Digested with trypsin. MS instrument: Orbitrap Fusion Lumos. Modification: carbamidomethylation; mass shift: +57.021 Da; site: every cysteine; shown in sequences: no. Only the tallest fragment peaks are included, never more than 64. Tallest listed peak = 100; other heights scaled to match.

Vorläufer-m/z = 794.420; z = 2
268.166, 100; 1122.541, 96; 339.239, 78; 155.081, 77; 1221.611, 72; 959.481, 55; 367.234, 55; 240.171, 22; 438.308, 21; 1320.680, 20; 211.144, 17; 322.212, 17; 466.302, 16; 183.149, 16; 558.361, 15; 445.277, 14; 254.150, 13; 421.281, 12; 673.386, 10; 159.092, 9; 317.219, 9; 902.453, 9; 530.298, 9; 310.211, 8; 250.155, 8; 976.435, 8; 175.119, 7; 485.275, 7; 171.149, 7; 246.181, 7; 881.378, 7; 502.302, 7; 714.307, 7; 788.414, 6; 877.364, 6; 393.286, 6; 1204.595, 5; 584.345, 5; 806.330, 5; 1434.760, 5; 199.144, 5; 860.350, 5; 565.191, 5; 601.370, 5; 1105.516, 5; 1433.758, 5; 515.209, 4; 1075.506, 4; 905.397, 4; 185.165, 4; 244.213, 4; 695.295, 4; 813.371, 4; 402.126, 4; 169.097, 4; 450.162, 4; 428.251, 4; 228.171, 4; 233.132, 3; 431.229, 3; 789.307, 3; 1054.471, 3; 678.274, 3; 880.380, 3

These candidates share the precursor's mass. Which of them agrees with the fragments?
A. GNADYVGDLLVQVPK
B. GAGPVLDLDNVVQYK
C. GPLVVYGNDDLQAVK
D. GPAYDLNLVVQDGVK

Answer: C
Matched b and y ion counts: 1 for A, 0 for B, 16 for C and 3 for D.

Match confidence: confident
Matched peaks: 246.18 (y2 +VK) | 317.22 (y3 +A) | 445.28 (y4 +Q) | 558.36 (y5 +L) | 673.39 (y6 +D) | 788.41 (y7 +D) | 902.45 (y8 +N) | 959.48 (y9 +G) | 1122.54 (y10 +Y) | 1221.61 (y11 +V) | 1320.68 (y12 +V) | 1433.76 (y13 +L) | 155.08 (b2 +GP) | 268.17 (b3 +L) | 367.23 (b4 +V) | 466.30 (b5 +V) | 228.17 (y2-18) | 428.25 (y4-17) | 1105.52 (y10-17) | 1204.60 (y11-17) | 250.16 (b3-18) | 240.17 (a3) | 339.24 (a4) | 438.31 (a5) | 171.15 (VV-28 internal) | 183.15 (PL-28 internal) | 199.14 (VV internal) | 211.14 (PL internal) | 310.21 (PLV internal) | 402.13 (GNDD internal) | 450.16 (YGND internal) | 1434.76 (y13 isotope)